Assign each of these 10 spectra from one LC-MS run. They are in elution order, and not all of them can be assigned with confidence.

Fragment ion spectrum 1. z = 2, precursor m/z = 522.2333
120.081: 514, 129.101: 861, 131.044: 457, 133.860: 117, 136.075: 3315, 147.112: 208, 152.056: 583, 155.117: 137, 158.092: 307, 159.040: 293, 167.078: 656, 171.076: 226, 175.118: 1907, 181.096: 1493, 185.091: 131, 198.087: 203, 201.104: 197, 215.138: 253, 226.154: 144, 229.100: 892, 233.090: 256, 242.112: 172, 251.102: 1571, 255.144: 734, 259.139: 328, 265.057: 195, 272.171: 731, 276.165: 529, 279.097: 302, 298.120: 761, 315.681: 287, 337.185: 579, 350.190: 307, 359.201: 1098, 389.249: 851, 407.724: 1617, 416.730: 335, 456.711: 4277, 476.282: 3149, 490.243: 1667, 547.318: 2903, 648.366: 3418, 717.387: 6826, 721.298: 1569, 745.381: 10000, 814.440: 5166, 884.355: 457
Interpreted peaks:
| m/z | ion |
|---|---|
| 158.092 | y1-NH3 |
| 175.118 | y1 |
| 201.104 | a2 |
| 215.138 | int(LT) |
| 229.100 | b2 |
| 259.139 | y2-NH3 |
| 265.057 | int(PS(+79.97)) |
| 276.165 | y2 |
| 298.120 | b3-H3PO4 |
| 315.681 | y6-H2O^2 |
| 359.201 | y7-H3PO4^2 |
| 389.249 | y3 |
| 407.724 | y8-H3PO4^2 |
| 456.711 | y8^2 |
| 476.282 | y4 |
| 547.318 | y5 |
| 648.366 | y6 |
| 717.387 | y7-H3PO4 |
| 814.440 | y8-H3PO4 |
Proposed peptide: MPS(+79.97)TASLTR (98%)

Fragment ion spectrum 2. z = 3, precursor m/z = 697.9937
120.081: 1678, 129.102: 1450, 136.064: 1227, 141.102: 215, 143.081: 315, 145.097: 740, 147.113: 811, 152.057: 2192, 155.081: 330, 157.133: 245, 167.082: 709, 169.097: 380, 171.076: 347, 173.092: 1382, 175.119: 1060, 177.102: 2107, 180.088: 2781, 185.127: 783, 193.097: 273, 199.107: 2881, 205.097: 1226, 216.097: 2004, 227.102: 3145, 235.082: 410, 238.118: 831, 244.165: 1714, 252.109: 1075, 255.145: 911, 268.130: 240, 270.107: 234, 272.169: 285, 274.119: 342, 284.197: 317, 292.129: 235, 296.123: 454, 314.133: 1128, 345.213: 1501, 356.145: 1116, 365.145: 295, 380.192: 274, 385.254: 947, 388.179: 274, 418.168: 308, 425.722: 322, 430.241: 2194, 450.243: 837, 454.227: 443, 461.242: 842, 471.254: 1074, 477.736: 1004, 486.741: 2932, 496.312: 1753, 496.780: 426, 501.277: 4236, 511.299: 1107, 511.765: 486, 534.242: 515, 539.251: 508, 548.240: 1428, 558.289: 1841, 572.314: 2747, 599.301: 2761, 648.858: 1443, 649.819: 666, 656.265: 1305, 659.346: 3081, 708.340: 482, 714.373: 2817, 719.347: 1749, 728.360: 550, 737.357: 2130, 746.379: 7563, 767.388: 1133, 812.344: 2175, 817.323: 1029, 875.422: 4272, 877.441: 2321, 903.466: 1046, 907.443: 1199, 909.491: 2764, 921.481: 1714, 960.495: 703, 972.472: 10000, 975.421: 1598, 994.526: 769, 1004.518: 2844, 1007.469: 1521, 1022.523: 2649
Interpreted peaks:
| m/z | ion |
|---|---|
| 175.119 | y1 |
| 255.145 | y2-NH3 |
| 270.107 | int(PGD) |
| 272.169 | y2 |
| 296.123 | int(PES-H2O) |
| 314.133 | int(PES) |
| 418.168 | b7^2 |
| 425.722 | b8-H3PO4^2 |
| 430.241 | y4 |
| 454.227 | int(PGDLA) |
| 461.242 | b9-H3PO4^2 |
| 477.736 | y10-H2O^2 |
| 486.741 | y10^2 |
| 501.277 | y5 |
| 511.765 | b10-H3PO4^2 |
| 534.242 | int(LS(+79.97)RP) |
| 572.314 | y6 |
| 659.346 | y7 |
| 737.357 | b7-H3PO4 |
| 746.379 | y8 |
| 817.323 | b7-H2O |
| 875.422 | y9 |
| 921.481 | b9-H3PO4 |
| 972.472 | y10 |
| 1022.523 | b10-H3PO4 |
Proposed peptide: ELS(+79.97)RPGDLATPESSAAASPR (99%)

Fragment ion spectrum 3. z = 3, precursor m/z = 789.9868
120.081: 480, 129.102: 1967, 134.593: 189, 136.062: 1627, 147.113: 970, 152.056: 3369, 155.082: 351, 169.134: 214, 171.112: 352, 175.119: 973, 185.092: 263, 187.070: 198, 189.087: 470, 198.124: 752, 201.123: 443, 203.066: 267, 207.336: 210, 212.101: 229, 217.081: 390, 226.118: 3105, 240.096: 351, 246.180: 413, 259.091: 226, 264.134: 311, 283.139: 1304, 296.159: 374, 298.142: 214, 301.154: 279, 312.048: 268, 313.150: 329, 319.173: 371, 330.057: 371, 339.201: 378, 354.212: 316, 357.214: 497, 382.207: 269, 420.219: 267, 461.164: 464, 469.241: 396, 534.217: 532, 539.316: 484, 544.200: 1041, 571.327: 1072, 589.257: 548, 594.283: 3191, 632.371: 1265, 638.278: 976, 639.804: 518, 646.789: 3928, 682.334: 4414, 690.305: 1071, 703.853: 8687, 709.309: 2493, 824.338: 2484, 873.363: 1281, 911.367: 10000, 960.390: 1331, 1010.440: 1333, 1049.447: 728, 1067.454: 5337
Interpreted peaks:
| m/z | ion |
|---|---|
| 120.081 | imm. F |
| 175.119 | y1 |
| 185.092 | int(SP) |
| 189.087 | a2 |
| 198.124 | int(PQ-CO) |
| 201.123 | int(IS) |
| 203.066 | int(SD) |
| 217.081 | b2 |
| 226.118 | int(PQ) |
| 283.139 | int(PQG) |
| 313.150 | int(SPQ) |
| 319.173 | y3 |
| 382.207 | int(PQGV) |
| 420.219 | y4 |
| 469.241 | int(PQGVS) |
| 534.217 | b5-H3PO4 |
| 589.257 | y12-H2O^2 |
| 594.283 | y6 |
| 638.278 | y13-NH3^2 |
| 646.789 | y13^2 |
| 690.305 | y14^2 |
| 709.309 | y7 |
| 824.338 | y8 |
| 911.367 | y9 |
| 1010.440 | y10 |
| 1049.447 | y11-H2O |
| 1067.454 | y11 |
Proposed peptide: DTTS(+79.97)FEDISPQGVSDDSSTGSR (55%) / DTT(+79.97)SFEDISPQGVSDDSSTGSR (30%) / DTTSFEDIS(+79.97)PQGVSDDSSTGSR (10%)

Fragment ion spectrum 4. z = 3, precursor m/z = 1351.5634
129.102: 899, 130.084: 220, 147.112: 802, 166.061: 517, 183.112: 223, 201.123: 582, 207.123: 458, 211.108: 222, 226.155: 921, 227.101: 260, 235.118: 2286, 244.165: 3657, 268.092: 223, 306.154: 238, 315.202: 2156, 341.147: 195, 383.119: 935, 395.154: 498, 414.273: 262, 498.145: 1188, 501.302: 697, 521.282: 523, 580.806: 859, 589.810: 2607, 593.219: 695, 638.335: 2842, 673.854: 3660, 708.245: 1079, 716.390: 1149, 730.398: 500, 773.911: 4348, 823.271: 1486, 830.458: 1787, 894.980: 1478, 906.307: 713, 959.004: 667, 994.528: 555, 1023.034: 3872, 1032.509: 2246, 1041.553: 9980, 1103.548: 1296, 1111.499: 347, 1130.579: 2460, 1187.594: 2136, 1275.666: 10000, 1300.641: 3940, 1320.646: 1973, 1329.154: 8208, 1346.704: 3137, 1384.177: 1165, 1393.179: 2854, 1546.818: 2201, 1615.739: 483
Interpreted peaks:
| m/z | ion |
|---|---|
| 129.102 | y1-H2O |
| 130.084 | y1-NH3 |
| 147.112 | y1 |
| 201.123 | a2 |
| 207.123 | int(PH-CO) |
| 211.108 | b2-H2O |
| 226.155 | y2-H2O |
| 227.101 | int(PE) |
| 235.118 | int(PH) |
| 244.165 | y2 |
| 306.154 | int(APH) |
| 315.202 | y3 |
| 341.147 | int(PEN) |
| 414.273 | y4 |
| 501.302 | y5 |
| 521.282 | y10^2 |
| 580.806 | y11-H2O^2 |
| 589.810 | y11^2 |
| 638.335 | y12^2 |
| 673.854 | y13^2 |
| 716.390 | y7 |
| 730.398 | y14^2 |
| 773.911 | y15^2 |
| 830.458 | y16^2 |
| 894.980 | y17^2 |
| 959.004 | y18^2 |
| 994.528 | y19^2 |
| 1023.034 | y20^2 |
| 1041.553 | y10 |
| 1130.579 | y22^2 |
| 1187.594 | y23^2 |
| 1275.666 | y12 |
| 1300.641 | y25^2 |
| 1320.646 | y26-NH3^2 |
| 1329.154 | y26^2 |
| 1346.704 | y13 |
| 1546.818 | y15 |
Proposed peptide: EVDS(+79.97)S(+79.97)EDDTEEGPENSQGAQELSLAPHPEVSQSVAPK (45%) / EVDS(+79.97)SEDDT(+79.97)EEGPENSQGAQELSLAPHPEVSQSVAPK (25%) / EVDSS(+79.97)EDDT(+79.97)EEGPENSQGAQELSLAPHPEVSQSVAPK (25%)

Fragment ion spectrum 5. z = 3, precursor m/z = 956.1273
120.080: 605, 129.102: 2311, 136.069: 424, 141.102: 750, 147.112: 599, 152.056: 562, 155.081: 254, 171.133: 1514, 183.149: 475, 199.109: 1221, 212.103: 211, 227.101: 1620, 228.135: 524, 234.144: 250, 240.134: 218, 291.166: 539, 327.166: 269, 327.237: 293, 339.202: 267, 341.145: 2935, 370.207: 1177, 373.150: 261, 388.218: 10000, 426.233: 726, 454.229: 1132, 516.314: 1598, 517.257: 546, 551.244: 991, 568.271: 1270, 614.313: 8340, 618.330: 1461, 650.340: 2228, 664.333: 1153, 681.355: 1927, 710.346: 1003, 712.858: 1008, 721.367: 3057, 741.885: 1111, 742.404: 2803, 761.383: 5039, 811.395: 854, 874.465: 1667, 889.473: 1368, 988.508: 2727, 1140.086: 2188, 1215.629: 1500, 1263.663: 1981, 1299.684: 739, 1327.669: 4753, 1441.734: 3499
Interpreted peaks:
| m/z | ion |
|---|---|
| 120.080 | imm. F |
| 129.102 | y1-H2O |
| 147.112 | y1 |
| 155.081 | int(PG) |
| 199.109 | int(PT) |
| 227.101 | int(PE) |
| 228.135 | int(NL) |
| 234.144 | y2 |
| 291.166 | y3 |
| 327.166 | int(PTAG) |
| 327.237 | b3 |
| 341.145 | int(PEN) |
| 370.207 | y4-H2O |
| 388.218 | y4 |
| 454.229 | int(PENL) |
| 517.257 | y5 |
| 568.271 | int(PENLN) |
| 614.313 | y6 |
| 618.330 | b6 |
| 664.333 | b15-H3PO4^2 |
| 681.355 | int(PENLNL) |
| 712.858 | b16-H3PO4^2 |
| 721.367 | y13^2 |
| 761.383 | y7 |
| 874.465 | y8 |
| 988.508 | y9 |
| 1215.629 | y11 |
| 1327.669 | b15-H3PO4 |
| 1441.734 | y13 |
Proposed peptide: KVVGSM(+15.99)PTAGSAGS(+79.97)VPENLNLFPEPGSK (45%) / KVVGSM(+15.99)PTAGS(+79.97)AGSVPENLNLFPEPGSK (30%) / KVVGSM(+15.99)PT(+79.97)AGSAGSVPENLNLFPEPGSK (20%)

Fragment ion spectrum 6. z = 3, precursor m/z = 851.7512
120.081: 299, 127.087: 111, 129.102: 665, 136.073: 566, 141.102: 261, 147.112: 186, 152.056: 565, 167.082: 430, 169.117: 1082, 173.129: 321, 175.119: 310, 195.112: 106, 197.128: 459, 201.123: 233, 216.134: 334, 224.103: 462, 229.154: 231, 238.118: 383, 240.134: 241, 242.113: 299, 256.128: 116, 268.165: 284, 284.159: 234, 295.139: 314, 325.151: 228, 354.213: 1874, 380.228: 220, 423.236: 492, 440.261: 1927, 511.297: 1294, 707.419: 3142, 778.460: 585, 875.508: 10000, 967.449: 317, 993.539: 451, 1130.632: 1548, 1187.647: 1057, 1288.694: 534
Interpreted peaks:
| m/z | ion |
|---|---|
| 120.081 | imm. F |
| 136.073 | imm. Y |
| 173.129 | int(SL-CO) |
| 175.119 | y1 |
| 195.112 | int(PP) |
| 197.128 | int(PV) |
| 201.123 | int(SL) |
| 216.134 | b2 |
| 224.103 | int(GPS-H2O) |
| 238.118 | int(TGP-H2O) |
| 240.134 | int(APA) |
| 242.113 | int(GPS) |
| 256.128 | int(TGP) |
| 268.165 | int(APV) |
| 354.213 | y7^2 |
| 423.236 | y4-NH3 |
| 440.261 | y4 |
| 511.297 | y5 |
| 707.419 | y7 |
| 778.460 | y8 |
| 875.508 | y9 |
| 967.449 | b9-H3PO4 |
| 1130.632 | y12 |
| 1187.647 | y13 |
| 1288.694 | y14 |
Proposed peptide: SKS(+79.97)FDYGSLSLTGPSAPAPVAPPAR (35%) / SKSFDYGS(+79.97)LSLTGPSAPAPVAPPAR (30%) / SKSFDYGSLS(+79.97)LTGPSAPAPVAPPAR (15%)

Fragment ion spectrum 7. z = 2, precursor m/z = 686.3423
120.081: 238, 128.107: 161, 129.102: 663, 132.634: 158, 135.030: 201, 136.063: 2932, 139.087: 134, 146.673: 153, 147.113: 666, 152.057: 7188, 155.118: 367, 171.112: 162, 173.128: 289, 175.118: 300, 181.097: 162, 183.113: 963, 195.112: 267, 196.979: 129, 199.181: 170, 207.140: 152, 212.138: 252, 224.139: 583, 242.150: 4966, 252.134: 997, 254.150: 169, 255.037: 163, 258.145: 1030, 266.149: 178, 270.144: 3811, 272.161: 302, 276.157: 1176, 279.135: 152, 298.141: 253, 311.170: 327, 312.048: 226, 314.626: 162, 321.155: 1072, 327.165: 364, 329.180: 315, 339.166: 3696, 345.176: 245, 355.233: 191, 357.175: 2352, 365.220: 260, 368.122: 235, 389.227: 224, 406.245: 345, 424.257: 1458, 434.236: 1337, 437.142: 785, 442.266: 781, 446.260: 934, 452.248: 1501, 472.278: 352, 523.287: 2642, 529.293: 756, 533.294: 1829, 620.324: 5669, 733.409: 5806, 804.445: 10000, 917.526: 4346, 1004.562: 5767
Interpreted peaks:
| m/z | ion |
|---|---|
| 129.102 | y1-H2O |
| 147.113 | y1 |
| 171.112 | int(GL) |
| 254.150 | int(SIA-H2O) |
| 255.037 | b2 |
| 258.145 | y2-H2O |
| 270.144 | b3-H3PO4 |
| 272.161 | int(SIA) |
| 276.157 | y2 |
| 345.176 | int(LSSG) |
| 357.175 | b4-H3PO4 |
| 368.122 | b3 |
| 437.142 | b4-H2O |
| 446.260 | y4 |
| 533.294 | y5 |
| 620.324 | y6 |
| 733.409 | y7 |
| 804.445 | y8 |
| 917.526 | y9 |
| 1004.562 | y10 |
Proposed peptide: SS(+79.97)LSIALSSGLEK (55%) / S(+79.97)SLSIALSSGLEK (45%)

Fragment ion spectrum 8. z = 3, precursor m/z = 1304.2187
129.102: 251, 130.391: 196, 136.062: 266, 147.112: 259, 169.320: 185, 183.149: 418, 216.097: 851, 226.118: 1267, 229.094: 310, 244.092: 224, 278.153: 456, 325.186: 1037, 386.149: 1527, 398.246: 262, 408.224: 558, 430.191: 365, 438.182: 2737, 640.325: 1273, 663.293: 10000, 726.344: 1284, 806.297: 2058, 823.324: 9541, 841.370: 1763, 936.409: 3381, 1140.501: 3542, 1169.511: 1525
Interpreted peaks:
| m/z | ion |
|---|---|
| 129.102 | a2 |
| 147.112 | y1 |
| 216.097 | int(NT) |
| 226.118 | b3-H3PO4 |
| 229.094 | int(NN) |
| 244.092 | int(NE) |
| 278.153 | y2 |
| 325.186 | int(PIN) |
| 386.149 | int(C(+57.02)PQ) |
| 430.191 | int(NTVD) |
| 438.182 | y3 |
| 640.325 | int(PINTVD) |
| 663.293 | y5 |
| 726.344 | b8-H3PO4 |
| 823.324 | y6 |
| 841.370 | b9-H3PO4 |
| 936.409 | y7 |
| 1140.501 | y9 |
Proposed peptide: VGS(+79.97)QGSDLDSSATPINTVDVNNESSSEGFIC(+57.02)PQC(+57.02)MK (40%) / VGSQGS(+79.97)DLDSSATPINTVDVNNESSSEGFIC(+57.02)PQC(+57.02)MK (15%) / VGSQGSDLDSSAT(+79.97)PINTVDVNNESSSEGFIC(+57.02)PQC(+57.02)MK (10%) / VGSQGSDLDSSATPINTVDVNNESS(+79.97)SEGFIC(+57.02)PQC(+57.02)MK (5%)

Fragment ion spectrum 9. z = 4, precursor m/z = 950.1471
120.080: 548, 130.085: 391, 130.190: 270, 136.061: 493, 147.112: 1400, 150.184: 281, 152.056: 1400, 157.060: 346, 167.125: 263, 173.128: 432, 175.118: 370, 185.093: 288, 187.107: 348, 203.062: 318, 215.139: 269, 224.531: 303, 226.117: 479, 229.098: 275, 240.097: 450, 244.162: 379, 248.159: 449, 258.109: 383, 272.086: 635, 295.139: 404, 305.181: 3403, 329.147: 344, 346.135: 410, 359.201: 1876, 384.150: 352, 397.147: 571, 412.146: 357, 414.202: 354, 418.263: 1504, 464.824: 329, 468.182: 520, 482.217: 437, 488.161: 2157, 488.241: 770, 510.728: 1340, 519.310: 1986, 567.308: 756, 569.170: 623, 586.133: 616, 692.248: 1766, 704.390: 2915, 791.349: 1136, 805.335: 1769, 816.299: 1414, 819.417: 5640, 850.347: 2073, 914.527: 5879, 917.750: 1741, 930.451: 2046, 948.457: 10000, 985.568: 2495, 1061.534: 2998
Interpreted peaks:
| m/z | ion |
|---|---|
| 120.080 | imm. F |
| 130.085 | y1-NH3 |
| 147.112 | y1 |
| 203.062 | b2 |
| 215.139 | int(TL) |
| 248.159 | y2 |
| 272.086 | b3-H3PO4 |
| 305.181 | y3 |
| 346.135 | int(GSNS) |
| 418.263 | y4 |
| 468.182 | int(HQDS) |
| 488.161 | b5-H3PO4 |
| 519.310 | y5 |
| 586.133 | b5 |
| 692.248 | b7-H3PO4 |
| 704.390 | y7 |
| 805.335 | b8-H3PO4 |
| 819.417 | y8 |
| 930.451 | y9-H2O |
| 948.457 | y9 |
| 1061.534 | y10 |
Proposed peptide: SDS(+79.97)SEGFLQLPHQDSQDSSS(+79.97)VGSNSLEDGQTLGTK (15%) / SDS(+79.97)SEGFLQLPHQDS(+79.97)QDSSSVGSNSLEDGQTLGTK (10%) / SDS(+79.97)SEGFLQLPHQDSQDS(+79.97)SSVGSNSLEDGQTLGTK (10%) / SDS(+79.97)SEGFLQLPHQDSQDSS(+79.97)SVGSNSLEDGQTLGTK (10%)

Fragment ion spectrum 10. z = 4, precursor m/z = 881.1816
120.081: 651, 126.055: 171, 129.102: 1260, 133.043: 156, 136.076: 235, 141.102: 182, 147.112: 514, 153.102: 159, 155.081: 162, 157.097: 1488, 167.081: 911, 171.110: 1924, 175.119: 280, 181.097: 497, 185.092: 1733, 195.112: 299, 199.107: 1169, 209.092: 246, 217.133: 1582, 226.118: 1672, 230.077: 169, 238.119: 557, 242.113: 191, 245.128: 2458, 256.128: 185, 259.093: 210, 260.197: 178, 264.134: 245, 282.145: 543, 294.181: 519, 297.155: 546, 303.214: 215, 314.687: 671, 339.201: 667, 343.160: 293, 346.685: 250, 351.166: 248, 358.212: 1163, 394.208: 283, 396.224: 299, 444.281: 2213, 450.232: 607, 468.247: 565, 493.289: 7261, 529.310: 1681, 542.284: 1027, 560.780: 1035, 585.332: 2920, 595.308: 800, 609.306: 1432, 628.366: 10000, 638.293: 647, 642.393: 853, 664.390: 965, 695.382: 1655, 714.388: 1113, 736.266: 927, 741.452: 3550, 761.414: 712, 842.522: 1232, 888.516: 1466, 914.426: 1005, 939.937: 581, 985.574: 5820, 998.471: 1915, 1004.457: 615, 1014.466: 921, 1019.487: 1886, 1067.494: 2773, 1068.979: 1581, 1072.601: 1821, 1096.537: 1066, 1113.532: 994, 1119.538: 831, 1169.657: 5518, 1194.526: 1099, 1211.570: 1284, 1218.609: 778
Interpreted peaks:
| m/z | ion |
|---|---|
| 120.081 | imm. F |
| 129.102 | y1-H2O |
| 147.112 | y1 |
| 157.097 | int(PS-CO) |
| 167.081 | int(PS-H2O) |
| 181.097 | int(PT-H2O) |
| 185.092 | int(PS) |
| 199.107 | int(PT) |
| 217.133 | int(PF-CO) |
| 230.077 | int(DGG) |
| 245.128 | int(PF) |
| 259.093 | int(EE) |
| 260.197 | y2 |
| 264.134 | int(PSP-H2O) |
| 282.145 | int(PSP) |
| 314.687 | y6^2 |
| 343.160 | int(DGGL) |
| 358.212 | int(PFL) |
| 444.281 | y4 |
| 493.289 | y9^2 |
| 585.332 | y11^2 |
| 628.366 | y6 |
| 736.266 | b6-H2O |
| 741.452 | y7 |
| 888.516 | y8 |
| 939.937 | b17-H2O^2 |
| 985.574 | y9 |
| 1004.457 | b18-H2O^2 |
| 1068.979 | b19-H2O^2 |
| 1072.601 | y10 |
| 1169.657 | y11 |
| 1194.526 | b10-H2O |
Proposed peptide: ESS(+79.97)VDRPTFLDKDGGLVEEPTPSPFLPSPSLK (40%) / ES(+79.97)SVDRPTFLDKDGGLVEEPTPSPFLPSPSLK (35%) / ESSVDRPTFLDKDGGLVEEPT(+79.97)PSPFLPSPSLK (10%)

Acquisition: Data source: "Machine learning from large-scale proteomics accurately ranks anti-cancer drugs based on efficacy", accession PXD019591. The origin of the sample is Homo sapiens. Digestion: trypsin. For these measurements the instrument was Q Exactive Plus.